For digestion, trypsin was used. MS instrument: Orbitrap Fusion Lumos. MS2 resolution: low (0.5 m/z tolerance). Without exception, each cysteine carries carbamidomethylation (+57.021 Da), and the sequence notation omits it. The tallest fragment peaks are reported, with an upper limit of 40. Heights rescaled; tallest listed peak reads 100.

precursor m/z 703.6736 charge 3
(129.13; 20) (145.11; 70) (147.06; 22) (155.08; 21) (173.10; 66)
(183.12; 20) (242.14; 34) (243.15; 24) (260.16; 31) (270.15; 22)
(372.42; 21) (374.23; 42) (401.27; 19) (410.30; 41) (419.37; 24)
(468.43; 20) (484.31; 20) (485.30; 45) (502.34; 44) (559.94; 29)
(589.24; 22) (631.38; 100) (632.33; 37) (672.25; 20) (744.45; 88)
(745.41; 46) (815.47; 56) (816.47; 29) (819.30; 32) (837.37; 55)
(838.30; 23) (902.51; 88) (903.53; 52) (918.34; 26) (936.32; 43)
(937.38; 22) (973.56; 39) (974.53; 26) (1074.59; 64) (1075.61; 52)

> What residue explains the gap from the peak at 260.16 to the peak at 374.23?
Observed difference: 114.07. Matching residue: asparagine (N). Residue mass: 114.04.

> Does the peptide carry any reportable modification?
Yes. To be listed: oxidation on M8.

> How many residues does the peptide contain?
It contains 20 residues.

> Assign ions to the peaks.
147.06  y1
260.16  y2
374.23  y3
502.34  y4
631.38  y5
744.45  y6
815.47  y7
902.51  y8
973.56  y9
1074.59  y10
173.10  b2
589.24  b6
837.37  b8
419.37  b8(2+)
936.32  b9
129.13  y1-H2O
242.14  y2-H2O
484.31  y4-H2O
485.30  y4-NH3
155.08  b2-H2O
270.15  b3-H2O
672.25  b7-H2O
819.30  b8-H2O
918.34  b9-H2O
559.94  b11-H2O(2+)
145.11  a2
632.33  y5 iso1
745.41  y6 iso1
816.47  y7 iso1
838.30  b8 iso1
903.53  y8 iso1
937.38  b9 iso1
974.53  y9 iso1
1075.61  y10 iso1

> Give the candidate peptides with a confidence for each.
ATDDGETM[Oxidation]VVTASAIEQNLK [0.99]

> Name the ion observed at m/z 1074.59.
The identity of the m/z 1074.59 peak is y10: the last 10 residues (TASAIEQNLK), charge 1+.

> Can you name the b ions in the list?
b2, b6, b8 and b9.

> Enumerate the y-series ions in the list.
y1, y2, y3, y4, y5, y6, y7, y8, y9 and y10.

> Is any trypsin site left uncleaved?
No, none.